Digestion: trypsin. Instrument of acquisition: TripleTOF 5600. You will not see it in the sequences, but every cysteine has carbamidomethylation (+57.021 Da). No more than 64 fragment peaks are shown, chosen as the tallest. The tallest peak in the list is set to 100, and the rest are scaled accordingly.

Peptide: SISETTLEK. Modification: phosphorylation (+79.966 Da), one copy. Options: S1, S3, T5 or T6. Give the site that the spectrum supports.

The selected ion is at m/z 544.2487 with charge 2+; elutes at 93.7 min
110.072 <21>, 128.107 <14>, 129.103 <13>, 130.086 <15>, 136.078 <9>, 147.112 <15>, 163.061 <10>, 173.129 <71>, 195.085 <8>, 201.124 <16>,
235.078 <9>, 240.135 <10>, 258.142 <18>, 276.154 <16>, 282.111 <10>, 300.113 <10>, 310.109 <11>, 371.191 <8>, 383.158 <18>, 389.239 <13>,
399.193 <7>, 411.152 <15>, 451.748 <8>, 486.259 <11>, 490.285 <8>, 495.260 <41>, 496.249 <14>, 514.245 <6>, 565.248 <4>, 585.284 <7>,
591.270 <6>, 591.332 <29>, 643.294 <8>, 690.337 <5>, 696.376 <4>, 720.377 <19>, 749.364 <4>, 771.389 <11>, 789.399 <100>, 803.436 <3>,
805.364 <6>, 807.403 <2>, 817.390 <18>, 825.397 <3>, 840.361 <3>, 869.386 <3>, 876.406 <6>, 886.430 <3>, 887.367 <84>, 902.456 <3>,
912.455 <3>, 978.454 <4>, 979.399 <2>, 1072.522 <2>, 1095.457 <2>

It is on S3, making the peptide SIS[Phospho]ETTLEK. Putting the modification on S3 matches b2 at 201.124 and y7 at 887.367; putting it on S1 does not. Judged by y5 at 591.332 and y6 at 720.377, the fit is to S3 and not to T5. y4 at 490.285, y5 at 591.332 and y6 at 720.377 can be explained by S3 but not by T6.

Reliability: very strong, 99%
Identified fragments: 129.103: y1-H2O, 130.086: y1-NH3, 147.112: y1, 173.129: a2, 201.124: b2, 258.142: y2-H2O, 276.154: y2, 389.239: y3, 399.193: b4-H3PO4, 451.748: y8-H3PO4 2+, 490.285: y4, 495.260: precursor-H3PO4 2+, 591.332: y5, 720.377: y6, 789.399: y7-H3PO4, 887.367: y7